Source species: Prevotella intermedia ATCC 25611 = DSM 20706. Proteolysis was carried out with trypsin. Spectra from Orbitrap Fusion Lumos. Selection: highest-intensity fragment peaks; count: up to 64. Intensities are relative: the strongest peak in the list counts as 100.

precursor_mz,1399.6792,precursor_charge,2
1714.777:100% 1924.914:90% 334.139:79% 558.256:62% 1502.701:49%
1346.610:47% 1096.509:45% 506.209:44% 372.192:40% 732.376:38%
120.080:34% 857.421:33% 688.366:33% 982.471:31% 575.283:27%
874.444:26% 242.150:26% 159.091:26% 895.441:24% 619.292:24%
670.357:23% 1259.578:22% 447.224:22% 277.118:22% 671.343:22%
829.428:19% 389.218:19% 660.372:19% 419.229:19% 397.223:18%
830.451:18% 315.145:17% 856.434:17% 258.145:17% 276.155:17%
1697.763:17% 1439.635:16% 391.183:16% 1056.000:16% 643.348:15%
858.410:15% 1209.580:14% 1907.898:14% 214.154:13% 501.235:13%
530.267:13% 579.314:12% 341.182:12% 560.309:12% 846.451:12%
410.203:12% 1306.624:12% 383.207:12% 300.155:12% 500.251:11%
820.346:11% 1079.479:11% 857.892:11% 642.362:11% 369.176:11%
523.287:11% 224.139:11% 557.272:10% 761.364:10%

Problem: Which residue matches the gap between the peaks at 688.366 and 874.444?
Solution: Delta = 186.078; match: tryptophan (W) (residue mass 186.079).

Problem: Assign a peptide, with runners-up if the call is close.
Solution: QLFEGLWPLPDGVSYNSYLIDDEK (0.99)

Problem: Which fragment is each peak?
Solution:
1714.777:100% [y15] 1924.914:90% [y17] 334.139:79% [int. FEG] 558.256:62% [b5-NH3] 1502.701:49% [y13]
1346.610:47% [y11] 1096.509:45% [y9] 506.209:44% [y4] 372.192:40% [b3-NH3] 732.376:38% [y6]
120.080:34% [immonium F] 857.421:33% [b7-NH3] 688.366:33% [b6] 982.471:31% [y8] 575.283:27% [b5]
874.444:26% [b7] 242.150:26% [b2] 159.091:26% [immonium W] 895.441:24% [y7] 619.292:24% [y5]
670.357:23% [b6-H2O] 1259.578:22% [y10] 447.224:22% [int. LFEG] 277.118:22% [int. FE] 671.343:22% [b6-NH3]
829.428:19% [?] 389.218:19% [b3] 660.372:19% [a6] 419.229:19% [?] 397.223:18% [int. LWP]
830.451:18% [?] 315.145:17% [?] 856.434:17% [b7-H2O] 258.145:17% [y2-H2O] 276.155:17% [y2]
1697.763:17% [y15-NH3] 1439.635:16% [?] 391.183:16% [y3] 1056.000:16% [y18(2+)] 643.348:15% [?]
858.410:15% [?] 1209.580:14% [?] 1907.898:14% [y17-NH3] 214.154:13% [a2] 501.235:13% [b4-NH3]
530.267:13% [?] 579.314:12% [int. PLPDGV] 341.182:12% [?] 560.309:12% [?] 846.451:12% [a7]
410.203:12% [?] 1306.624:12% [?] 383.207:12% [?] 300.155:12% [int. EGL] 500.251:11% [b4-H2O]
820.346:11% [?] 1079.479:11% [y9-NH3] 857.892:11% [y15(2+)] 642.362:11% [?] 369.176:11% [int. PDGV]
523.287:11% [?] 224.139:11% [b2-H2O] 557.272:10% [b5-H2O] 761.364:10% [?]